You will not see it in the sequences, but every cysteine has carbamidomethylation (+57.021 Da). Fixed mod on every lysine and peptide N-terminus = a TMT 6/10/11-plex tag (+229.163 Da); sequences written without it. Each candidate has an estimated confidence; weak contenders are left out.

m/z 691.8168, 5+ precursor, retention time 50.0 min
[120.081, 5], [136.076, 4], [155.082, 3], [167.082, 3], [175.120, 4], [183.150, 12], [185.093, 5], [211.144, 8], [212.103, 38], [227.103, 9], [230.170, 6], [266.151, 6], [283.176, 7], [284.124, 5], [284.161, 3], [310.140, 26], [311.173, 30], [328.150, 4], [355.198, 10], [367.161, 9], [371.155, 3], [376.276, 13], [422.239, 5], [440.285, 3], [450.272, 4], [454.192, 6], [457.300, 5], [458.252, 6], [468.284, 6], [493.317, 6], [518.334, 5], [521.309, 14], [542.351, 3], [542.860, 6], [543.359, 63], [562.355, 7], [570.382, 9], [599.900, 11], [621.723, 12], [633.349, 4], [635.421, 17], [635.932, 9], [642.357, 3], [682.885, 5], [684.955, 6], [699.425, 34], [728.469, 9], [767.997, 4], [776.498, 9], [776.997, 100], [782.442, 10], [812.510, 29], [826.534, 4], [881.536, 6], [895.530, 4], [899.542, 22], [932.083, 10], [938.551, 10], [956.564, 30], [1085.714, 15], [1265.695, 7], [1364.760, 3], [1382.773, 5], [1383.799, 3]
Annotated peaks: 376.276 y1 +K, 1085.714 y6, 543.359 y6^2, 599.900 y7^2 +L, 635.421 y8^2 +A, 684.955 y9^2 +V, 728.469 y10^2 +S, 776.997 y11^2 +P, 518.334 y11^3, 826.534 y12^2 +V, 932.083 y14^2 +PN, 621.723 y14^3, 457.300 b2 +NL, 570.382 b3 +L, 699.425 b4 +E, 812.510 b5 +I, 899.542 b6 +S, 956.564 b7 +G, 1382.773 b11, 767.997 y11-H2O^2, 881.536 b6-H2O, 938.551 b7-H2O, 1265.695 b10-H2O, 1364.760 b11-H2O, 155.082 int. GP, 167.082 int. PS-H2O, 183.150 int. PL-CO, 185.093 int. PS, 211.144 int. PL, 212.103 int. PN, 227.103 int. PE, 266.151 int. VPS-H2O, 284.124 int. GPE, 284.161 int. VPS, 310.140 int. PET-H2O, 311.173 int. PNV, 328.150 int. PET, 355.198 int. ISGP, 371.155 int. SGPE, 422.239 int. PLPN, 468.284 int. PSVAL, 521.309 int. PLPNV, 542.351 int. PSK, 230.170 tag ion
Interpretation: NLLEISGPETVPLPNVPSVALPSKPAK
Certainty: high, 99%
Chemical formula: C150[13C]12H271N34[15N]3O44 | Monoisotopic mass: 3454.0419 Da | Precursor mass error: +1.6 ppm | Matched intensity: 85% | Bond coverage: 16 of 26 | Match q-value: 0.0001 | Measured neutral mass: 3454.048 Da | Order taken from the database: N1-L2, P8-V11, P12-L13, P14-N15, P22-A26

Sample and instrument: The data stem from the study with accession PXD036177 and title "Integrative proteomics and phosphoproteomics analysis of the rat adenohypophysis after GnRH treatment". Organism of origin: Rattus norvegicus. Digestion of the proteins employed trypsin. Data were collected with HCD fragmentation on Q Exactive HF.